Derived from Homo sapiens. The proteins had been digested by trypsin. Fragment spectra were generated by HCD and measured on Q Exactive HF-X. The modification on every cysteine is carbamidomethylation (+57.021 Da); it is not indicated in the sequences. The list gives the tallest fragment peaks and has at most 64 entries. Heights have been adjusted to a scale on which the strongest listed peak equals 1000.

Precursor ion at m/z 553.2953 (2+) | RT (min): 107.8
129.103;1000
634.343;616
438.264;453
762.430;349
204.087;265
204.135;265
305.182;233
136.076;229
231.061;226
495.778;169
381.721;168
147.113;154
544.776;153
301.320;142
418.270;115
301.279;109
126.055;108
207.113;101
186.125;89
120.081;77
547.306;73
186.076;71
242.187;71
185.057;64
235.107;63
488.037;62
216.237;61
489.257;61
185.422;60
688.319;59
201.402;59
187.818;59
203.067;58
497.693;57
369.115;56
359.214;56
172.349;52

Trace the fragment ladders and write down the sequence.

The precursor appears at m/z 553.2953 with charge 2+; its neutral mass is 1104.576 Da.

y series | from C-terminus | start H2O + H+ (19.018):
y1 147.113: +128.095 = K
y2 204.135: +57.022 = G
y3 305.182: +101.047 = T
y4 418.270: +113.088 = L/I
y5 547.306: +129.036 = E
y6 634.343: +87.037 = S
y7 762.430: +128.087 = K
Final y -> MH+: 343.15 = a gap, not read here

The b series is read from the N-terminus and starts from a proton (1.007):
b2 231.061: +230.054 = a gap consistent with D + D
b? 688.319: +457.258 = a gap, not read here

Across the two ladders, b 231.061 to the complement of y 762.430: 113.10 = L/I

Putting the steps together: [230.054]LKSELTGK. This is not a full sequence. Any L could be I.

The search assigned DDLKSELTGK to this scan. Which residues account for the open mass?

The gap of 230.054 is DD, calculated 230.054.
Peptide mass: 1104.566 Da (calculated).

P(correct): 0.99
Marked peaks: {"y1": 147.113, "y2": 204.135, "y3": 305.182, "y4": 418.270, "y5": 547.306, "y6": 634.343, "y7": 762.430, "y7 2+": 381.721, "y8 2+": 438.264, "y9 2+": 495.778, "b2": 231.061, "b6": 688.319, "y1-H2O": 129.103, "y2-H2O": 186.125, "a2": 203.067, "precursor-NH3 2+": 544.776, "int. LK": 242.187}